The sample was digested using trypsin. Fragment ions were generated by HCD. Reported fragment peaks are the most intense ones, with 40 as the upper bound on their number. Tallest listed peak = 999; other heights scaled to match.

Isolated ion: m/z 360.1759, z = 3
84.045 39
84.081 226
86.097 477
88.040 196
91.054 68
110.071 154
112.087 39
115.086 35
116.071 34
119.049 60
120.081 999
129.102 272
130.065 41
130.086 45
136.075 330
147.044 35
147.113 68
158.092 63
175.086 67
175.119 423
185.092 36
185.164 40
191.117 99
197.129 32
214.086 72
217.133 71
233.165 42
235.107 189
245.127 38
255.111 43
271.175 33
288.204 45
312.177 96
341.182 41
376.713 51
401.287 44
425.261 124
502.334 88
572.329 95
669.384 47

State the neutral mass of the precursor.
1077.506 Da, found by subtracting 1.00728 from the m/z and multiplying the difference by 3.

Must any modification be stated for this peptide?
Yes, this peptide carries oxidation on M3.

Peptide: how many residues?
Number of residues: 8.

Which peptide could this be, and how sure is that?
DFM(+15.99)PFLHR
How sure: 0.99

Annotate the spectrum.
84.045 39 n/a
84.081 226 n/a
86.097 477 immonium L/I
88.040 196 a1
91.054 68 n/a
110.071 154 immonium H
112.087 39 immonium R-NH3
115.086 35 n/a
116.071 34 n/a
119.049 60 n/a
120.081 999 immonium F
129.102 272 n/a
130.065 41 n/a
130.086 45 n/a
136.075 330 n/a
147.044 35 n/a
147.113 68 n/a
158.092 63 y1-NH3
175.086 67 n/a
175.119 423 y1
185.092 36 n/a
185.164 40 n/a
191.117 99 n/a
197.129 32 n/a
214.086 72 n/a
217.133 71 int. PF-CO
233.165 42 n/a
235.107 189 a2
245.127 38 int. PF
255.111 43 n/a
271.175 33 n/a
288.204 45 n/a
312.177 96 y2
341.182 41 n/a
376.713 51 n/a
401.287 44 n/a
425.261 124 y3
502.334 88 n/a
572.329 95 y4
669.384 47 y5